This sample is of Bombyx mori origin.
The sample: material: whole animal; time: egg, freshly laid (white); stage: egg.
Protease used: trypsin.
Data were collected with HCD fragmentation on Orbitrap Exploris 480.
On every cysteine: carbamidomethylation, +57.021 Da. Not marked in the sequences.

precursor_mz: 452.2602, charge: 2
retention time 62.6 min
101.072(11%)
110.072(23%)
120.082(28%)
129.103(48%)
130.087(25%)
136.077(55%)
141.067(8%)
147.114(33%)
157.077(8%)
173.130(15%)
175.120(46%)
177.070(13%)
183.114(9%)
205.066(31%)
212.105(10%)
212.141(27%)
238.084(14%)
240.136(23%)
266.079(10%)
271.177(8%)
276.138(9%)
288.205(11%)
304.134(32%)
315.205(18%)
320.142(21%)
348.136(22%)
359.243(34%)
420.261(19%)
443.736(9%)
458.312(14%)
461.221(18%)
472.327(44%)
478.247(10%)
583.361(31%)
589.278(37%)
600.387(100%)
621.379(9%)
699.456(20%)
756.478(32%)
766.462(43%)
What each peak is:
  175.120 y1
  288.205 y2
  359.243 y3
  472.327 y4
  600.387 y5
  699.456 y6
  756.478 y7
  205.066 b2
  304.134 b3
  271.177 y2-NH3
  583.361 y5-NH3
  141.067 b2-CH4SO
  240.136 b3-CH4SO
  177.070 a2
  276.138 a3
  420.261 precursor-CH4SO²⁺
  101.072 imm. Q
Proposed sequence: M(+15.99)GVQLALR
Estimated confidence: secure
Modifications: oxidation on M1 | Monoisotopic mass: 902.5008 Da | Bonds covered: 7 of 7 | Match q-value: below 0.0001 | Source protein: MOSC domain-containing protein (692954, A0A8R2RB64) | Species: Bombyx mori | Precursor neutral mass: 902.506 Da | Stretches of unproven order: none